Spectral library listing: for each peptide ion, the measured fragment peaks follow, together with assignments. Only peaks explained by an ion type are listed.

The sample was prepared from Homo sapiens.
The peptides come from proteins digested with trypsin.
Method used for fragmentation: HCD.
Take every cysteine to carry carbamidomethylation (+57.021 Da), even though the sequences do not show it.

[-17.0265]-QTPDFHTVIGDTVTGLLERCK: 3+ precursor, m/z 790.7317
```
* MZ:201.123 intensity:4 annotation:internal-TV
* MZ:213.087 intensity:14 annotation:b(2)
* MZ:425.167 intensity:5 annotation:b(4)
* MZ:438.242 intensity:5 annotation:y(7)(2+)
* MZ:463.244 intensity:15 annotation:y(3)
* MZ:488.766 intensity:27 annotation:y(8)(2+)
* MZ:538.301 intensity:9 annotation:y(9)(2+)
* MZ:588.829 intensity:5 annotation:y(10)(2+)
* MZ:592.287 intensity:25 annotation:y(4)
* MZ:648.301 intensity:13 annotation:b(12)(2+)
* MZ:674.840 intensity:5 annotation:y(12)(2+)
* MZ:681.297 intensity:4 annotation:a(6)
* MZ:705.372 intensity:45 annotation:y(5)
* MZ:709.292 intensity:14 annotation:b(6)
* MZ:720.037 intensity:14 annotation:y(19)(3+)
* MZ:731.387 intensity:13 annotation:y(13)(2+)
* MZ:739.357 intensity:5 annotation:b(14)-H2O(2+)
* MZ:780.922 intensity:9 annotation:y(14)(2+)
* MZ:784.732 intensity:16 annotation:prec-H2O(3+)
* MZ:810.334 intensity:12 annotation:b(7)
* MZ:818.450 intensity:12 annotation:y(6)
* MZ:831.450 intensity:25 annotation:y(15)(2+)
* MZ:875.479 intensity:56 annotation:y(7)
* MZ:890.977 intensity:5 annotation:y(16)-H2O(2+)
* MZ:891.393 intensity:17 annotation:b(8)-H2O
* MZ:899.968 intensity:19 annotation:y(16)(2+)
* MZ:909.411 intensity:32 annotation:b(8)
* MZ:959.502 intensity:7 annotation:y(8)-NH3
* MZ:976.526 intensity:100 annotation:y(8)
* MZ:1022.494 intensity:42 annotation:b(9)
* MZ:1075.609 intensity:8 annotation:y(9)
* MZ:1079.525 intensity:4 annotation:b(10)
* MZ:1194.547 intensity:27 annotation:b(11)
* MZ:1277.572 intensity:33 annotation:b(12)-H2O
* MZ:1295.595 intensity:26 annotation:b(12)
* MZ:1348.693 intensity:15 annotation:y(12)
* MZ:1376.641 intensity:5 annotation:b(13)-H2O
* MZ:1394.675 intensity:4 annotation:b(13)
```
Estimated confidence: confident

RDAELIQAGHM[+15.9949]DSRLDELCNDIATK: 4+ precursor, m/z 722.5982
```
* MZ:248.160 intensity:26 annotation:y(2)
* MZ:319.198 intensity:15 annotation:y(3)
* MZ:343.159 intensity:4 annotation:internal-NDI
* MZ:432.282 intensity:23 annotation:y(4)
* MZ:472.216 intensity:22 annotation:b(4)
* MZ:546.285 intensity:6 annotation:b(10)(2+)
* MZ:585.299 intensity:74 annotation:b(5)
* MZ:651.982 intensity:6 annotation:b(17)(3+)
* MZ:677.315 intensity:19 annotation:b(12)(2+)
* MZ:698.383 intensity:51 annotation:b(6)
* MZ:706.594 intensity:57 annotation:prec-CH4SO(4+)
* MZ:706.849 intensity:100 annotation:prec-CH4SO(4+) isotope
* MZ:707.099 intensity:76 annotation:prec-CH4SO(4+) 2nd isotope
* MZ:718.342 intensity:19 annotation:prec-NH3(4+)
* MZ:718.598 intensity:17 annotation:prec-NH3(4+) isotope
* MZ:767.880 intensity:21 annotation:y(13)(2+)
* MZ:768.381 intensity:22 annotation:y(13)(2+) isotope
* MZ:819.376 intensity:23 annotation:b(21)(3+)
* MZ:819.708 intensity:47 annotation:b(21)(3+) isotope
* MZ:826.438 intensity:22 annotation:b(7)
* MZ:897.484 intensity:7 annotation:b(8)
* MZ:954.501 intensity:32 annotation:b(9)
* MZ:999.469 intensity:16 annotation:y(18)-CH4SO(2+)
* MZ:1031.473 intensity:7 annotation:y(18)(2+)
* MZ:1063.508 intensity:16 annotation:y(9)
```
Estimated confidence: confident